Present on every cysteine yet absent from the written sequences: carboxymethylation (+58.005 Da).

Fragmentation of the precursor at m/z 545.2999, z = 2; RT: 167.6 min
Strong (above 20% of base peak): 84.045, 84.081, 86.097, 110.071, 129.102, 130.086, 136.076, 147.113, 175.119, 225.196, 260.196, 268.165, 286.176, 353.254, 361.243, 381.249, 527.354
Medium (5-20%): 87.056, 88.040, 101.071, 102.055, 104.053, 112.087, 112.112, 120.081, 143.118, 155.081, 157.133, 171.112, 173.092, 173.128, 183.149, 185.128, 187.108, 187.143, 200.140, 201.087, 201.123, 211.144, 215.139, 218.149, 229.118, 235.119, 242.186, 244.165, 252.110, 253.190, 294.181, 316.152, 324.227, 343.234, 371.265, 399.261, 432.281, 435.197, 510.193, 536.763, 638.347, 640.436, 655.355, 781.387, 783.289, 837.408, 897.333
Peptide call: IPLGQEYAAK, likely, 75%
Neutral mass: 1088.585 Da
Annotated peaks: immonium L/I at 86.097 | y1-H2O at 129.102 | y1 at 147.113 | int. PLG at 268.165 | immonium Y at 136.076 | b4 at 381.249 | immonium K-NH3 at 84.081 | immonium E-H2O at 84.045 | y1-NH3 at 130.086 | a4 at 353.254 | immonium E at 102.055 | immonium Q at 101.071 | b6 at 638.347 | y2-NH3 at 201.123 | y2 at 218.149 | b3 at 324.227 | b2 at 211.144 | y2-H2O at 200.140 | a2 at 183.149

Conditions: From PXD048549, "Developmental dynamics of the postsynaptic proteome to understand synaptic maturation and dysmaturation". Organisms in this study: Callithrix jacchus and Mus musculus. Sample conditions: health: normal; time: adult; extract: postsynaptic density fraction. Digestion protease: trypsin. Which instrument and fragmentation? Q Exactive HF-X and HCD.